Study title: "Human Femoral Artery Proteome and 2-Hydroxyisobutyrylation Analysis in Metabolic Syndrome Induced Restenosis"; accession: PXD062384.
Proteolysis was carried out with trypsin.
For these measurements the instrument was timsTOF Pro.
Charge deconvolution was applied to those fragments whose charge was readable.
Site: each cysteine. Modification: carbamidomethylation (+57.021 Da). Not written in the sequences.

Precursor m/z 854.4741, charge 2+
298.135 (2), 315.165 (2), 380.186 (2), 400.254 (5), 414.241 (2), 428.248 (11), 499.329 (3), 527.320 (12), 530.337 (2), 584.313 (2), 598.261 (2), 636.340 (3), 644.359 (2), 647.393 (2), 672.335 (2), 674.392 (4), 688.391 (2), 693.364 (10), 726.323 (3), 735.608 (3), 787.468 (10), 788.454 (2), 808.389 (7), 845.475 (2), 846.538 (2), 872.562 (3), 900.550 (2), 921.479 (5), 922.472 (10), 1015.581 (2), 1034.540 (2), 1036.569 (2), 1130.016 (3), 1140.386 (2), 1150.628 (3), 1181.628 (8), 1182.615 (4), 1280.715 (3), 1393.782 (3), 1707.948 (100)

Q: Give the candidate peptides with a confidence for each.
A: KADIVFLLDGSINFR
Confidence: near certain

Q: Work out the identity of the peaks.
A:
298.135	b3-NH3
315.165	b3
400.254	a4
428.248	b4
527.320	b5
636.340	y5
674.392	b6
688.391	y12-H2O++
693.364	y6
787.468	b7
808.389	y7
845.475	p-H2O++
872.562	a8
900.550	b8
921.479	y8
1015.581	b9
1181.628	y10
1280.715	y11
1393.782	y12
1707.948	p

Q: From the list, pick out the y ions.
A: y5, y6, y7, y8, y10, y11 and y12.